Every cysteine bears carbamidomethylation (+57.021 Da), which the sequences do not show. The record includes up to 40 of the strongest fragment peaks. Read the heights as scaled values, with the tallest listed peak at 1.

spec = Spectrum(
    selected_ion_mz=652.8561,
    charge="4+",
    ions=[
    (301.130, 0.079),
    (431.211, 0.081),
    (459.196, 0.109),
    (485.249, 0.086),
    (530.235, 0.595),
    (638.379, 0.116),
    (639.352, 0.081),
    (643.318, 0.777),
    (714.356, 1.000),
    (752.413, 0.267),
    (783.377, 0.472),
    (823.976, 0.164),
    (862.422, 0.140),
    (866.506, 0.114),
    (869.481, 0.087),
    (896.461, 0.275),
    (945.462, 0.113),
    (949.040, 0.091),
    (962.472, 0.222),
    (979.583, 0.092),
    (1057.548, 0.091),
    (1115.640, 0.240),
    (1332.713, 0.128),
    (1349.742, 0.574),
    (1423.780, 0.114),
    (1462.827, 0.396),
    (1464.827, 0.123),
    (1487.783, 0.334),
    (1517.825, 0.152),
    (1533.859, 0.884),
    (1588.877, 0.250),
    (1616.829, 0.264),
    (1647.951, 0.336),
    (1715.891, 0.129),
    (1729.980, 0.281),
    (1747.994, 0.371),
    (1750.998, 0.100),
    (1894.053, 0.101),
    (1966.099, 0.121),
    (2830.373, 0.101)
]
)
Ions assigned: 752.413 is y6, 1115.640 is y9 +HLI, 1349.742 is y11 +FS, 1462.827 is y12 +L, 1533.859 is y13 +A, 823.976 is y14++ +L, 1747.994 is y15 +T, 1966.099 is y17 +AF, 301.130 is b2 +HY, 459.196 is b4 +SA, 530.235 is b5 +A, 643.318 is b6 +I, 714.356 is b7 +A, 431.211 is b8++ +F, 962.472 is b9 +T, 1332.713 is y11-NH3, 1729.980 is y15-H2O, 1057.548 is b10-H2O, 485.249 is int. LFSH
Peptide: HYSAAIAFTLALFSHLINHVNIR
Reliability: 0.99
Could also be: -
Mods: none; Calculated mass: 2607.4074 Da; Bonds covered: 12 of 22; Protein match: Nonsense-mediated mRNA decay factor SMG5 (Smg5, Q6ZPY2); Residues: 376-398; Order not shown by the fragments: H1-Y2, S3-A4, F13-S14, H15-I17, N18-R23

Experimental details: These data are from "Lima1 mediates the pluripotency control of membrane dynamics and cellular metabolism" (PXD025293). Taxon: Mus musculus. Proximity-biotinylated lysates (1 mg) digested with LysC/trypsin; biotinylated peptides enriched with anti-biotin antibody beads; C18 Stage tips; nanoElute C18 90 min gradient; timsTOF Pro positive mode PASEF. Recorded for this sample: treatment: proximity-dependent biotinylation of Lima1 interactors; extract: anti-biotin antibody enrichment of biotinylated peptides. Protease used: trypsin. The data come from timsTOF Pro. Fragment m/z values are singly charged equivalents where a charge could be assigned, and as recorded otherwise.